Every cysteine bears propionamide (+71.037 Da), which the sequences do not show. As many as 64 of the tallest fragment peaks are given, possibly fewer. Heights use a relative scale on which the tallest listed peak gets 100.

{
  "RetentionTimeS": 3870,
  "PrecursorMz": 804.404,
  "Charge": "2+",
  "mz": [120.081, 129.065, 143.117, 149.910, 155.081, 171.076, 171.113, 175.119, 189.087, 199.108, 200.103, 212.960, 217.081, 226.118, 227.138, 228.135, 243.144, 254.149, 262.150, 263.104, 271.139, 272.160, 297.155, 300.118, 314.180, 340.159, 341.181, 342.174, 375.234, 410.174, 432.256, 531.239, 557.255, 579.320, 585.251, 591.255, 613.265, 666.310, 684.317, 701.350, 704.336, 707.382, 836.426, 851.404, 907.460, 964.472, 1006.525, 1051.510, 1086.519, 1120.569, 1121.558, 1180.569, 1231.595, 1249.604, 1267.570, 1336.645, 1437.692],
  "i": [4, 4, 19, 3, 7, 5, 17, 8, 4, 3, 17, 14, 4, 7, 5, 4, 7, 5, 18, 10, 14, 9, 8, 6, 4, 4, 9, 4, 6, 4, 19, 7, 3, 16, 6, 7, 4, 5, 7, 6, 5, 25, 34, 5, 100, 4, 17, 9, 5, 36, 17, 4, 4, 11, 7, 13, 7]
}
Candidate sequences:
- GITSENVAEQFGISR (0.99)
Modifications: none | Chemical formula: C68H110N20O25 | Intensity explained: 66% | Bonds covered: 13 of 14 | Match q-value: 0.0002
Ions assigned: 120.081 immonium F, 143.117 a2, 171.076 internal TS-18, 171.113 b2, 175.119 y1, 189.087 internal TS, 217.081 internal SE, 254.149 b3-18, 262.150 y2, 272.160 b3, 341.181 b4-18, 375.234 y3, 432.256 y4, 579.320 y5, 585.251 b6-17, 684.317 b7-17, 701.350 b7, 707.382 y6, 836.426 y7, 907.460 y8, 1006.525 y9, 1120.569 y10, 1231.595 y11-18, 1249.604 y11, 1336.645 y12, 1437.692 y13

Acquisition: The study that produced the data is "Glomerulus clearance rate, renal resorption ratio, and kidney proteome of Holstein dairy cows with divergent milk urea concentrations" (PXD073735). Sample from Bos taurus. Sample details: strain: German Holstein; material: kidney cortex and medulla; medium: total mixed ration, 15% crude protein. The protease here was trypsin. MS/MS acquired on Q Exactive HF.